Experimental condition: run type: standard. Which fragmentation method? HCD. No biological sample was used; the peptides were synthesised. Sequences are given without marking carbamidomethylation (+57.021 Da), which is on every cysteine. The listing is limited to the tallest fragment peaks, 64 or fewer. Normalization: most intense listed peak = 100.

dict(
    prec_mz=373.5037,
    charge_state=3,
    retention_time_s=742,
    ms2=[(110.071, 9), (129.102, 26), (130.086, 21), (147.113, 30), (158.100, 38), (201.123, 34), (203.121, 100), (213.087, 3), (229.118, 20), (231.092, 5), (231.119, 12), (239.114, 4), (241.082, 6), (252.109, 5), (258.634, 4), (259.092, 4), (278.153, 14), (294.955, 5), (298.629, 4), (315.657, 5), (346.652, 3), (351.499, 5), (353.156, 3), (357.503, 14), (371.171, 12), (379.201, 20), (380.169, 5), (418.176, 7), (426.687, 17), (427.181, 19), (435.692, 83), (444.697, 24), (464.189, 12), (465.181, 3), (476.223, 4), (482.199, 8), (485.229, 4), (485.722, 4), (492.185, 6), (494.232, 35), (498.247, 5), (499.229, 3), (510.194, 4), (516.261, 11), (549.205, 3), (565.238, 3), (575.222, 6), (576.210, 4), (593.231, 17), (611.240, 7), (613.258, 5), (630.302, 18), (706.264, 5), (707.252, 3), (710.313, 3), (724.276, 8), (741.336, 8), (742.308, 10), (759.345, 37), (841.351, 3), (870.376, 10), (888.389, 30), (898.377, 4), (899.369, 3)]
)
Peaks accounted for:
ion	m/z
y1	147.11
y2	278.15
y3	379.20
y4	516.26
y4(2+)	258.63
y5	630.30
y5(2+)	315.66
y6	759.35
y7	888.39
y7(2+)	444.70
y8(2+)	494.23
b2	231.12
b7	841.35
y1-H2O	129.10
y1-NH3	130.09
y4-H2O	498.25
y4-NH3	499.23
y6-H2O	741.34
y6-H2O(2+)	371.17
y7-H2O	870.38
y7-H2O(2+)	435.69
y8-H2O(2+)	485.23
y8-NH3(2+)	485.72
a2	203.12
internal-VE-CO	201.12
internal-VE	229.12
internal-HT	239.11
internal-EE-H2O	241.08
internal-NH	252.11
internal-EE	259.09
internal-NHT	353.16
internal-ENHT	482.20
internal-EENH	510.19
immonium H	110.07
Hits:
1. MVEENHTMK (prob. 0.99)
Mods: none | Elemental formula: C45H75N13O16S2 | Precursor mass error: -0.3 ppm | Backbone bonds with an ion: 8 of 8